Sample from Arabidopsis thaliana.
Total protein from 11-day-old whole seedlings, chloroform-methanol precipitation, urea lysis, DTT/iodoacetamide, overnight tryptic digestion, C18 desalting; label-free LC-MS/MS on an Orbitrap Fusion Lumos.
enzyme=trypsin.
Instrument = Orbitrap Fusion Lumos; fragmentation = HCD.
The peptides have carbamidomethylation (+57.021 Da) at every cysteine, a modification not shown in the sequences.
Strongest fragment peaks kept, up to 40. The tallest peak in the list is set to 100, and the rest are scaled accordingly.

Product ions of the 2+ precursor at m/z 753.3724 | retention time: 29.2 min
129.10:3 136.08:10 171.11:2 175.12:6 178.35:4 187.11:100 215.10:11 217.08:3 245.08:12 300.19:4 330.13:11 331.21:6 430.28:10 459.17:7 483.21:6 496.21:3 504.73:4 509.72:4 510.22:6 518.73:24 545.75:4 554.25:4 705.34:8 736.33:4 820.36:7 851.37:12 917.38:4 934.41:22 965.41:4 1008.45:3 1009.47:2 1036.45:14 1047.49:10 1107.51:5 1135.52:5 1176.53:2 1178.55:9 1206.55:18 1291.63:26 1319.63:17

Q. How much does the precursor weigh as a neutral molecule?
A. 1504.730 Da, where the mass equals 2 times (m/z − 1.00728).

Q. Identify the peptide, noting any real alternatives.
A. GRGGSTGYDNAVALPA
Conf.: 0.99
Could also be: none

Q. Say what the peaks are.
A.
ion	m/z
immonium Y	136.08
int(AV)	171.11
y2	187.11
y3	300.19
b10++	483.21
b11-H2O++	509.72
b11-NH3++	510.22
b11++	518.73
b8	736.33
b9	851.37
b10	965.41
a11	1008.45
b11	1036.45
a12	1107.51
b12	1135.52
y12	1178.55
b13	1206.55
b14	1319.63

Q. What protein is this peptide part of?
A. Oxygen-evolving enhancer protein 1-1, chloroplastic (PSBO1, P23321), residues 246 to 261 (not unique: other genes encoding it, 5).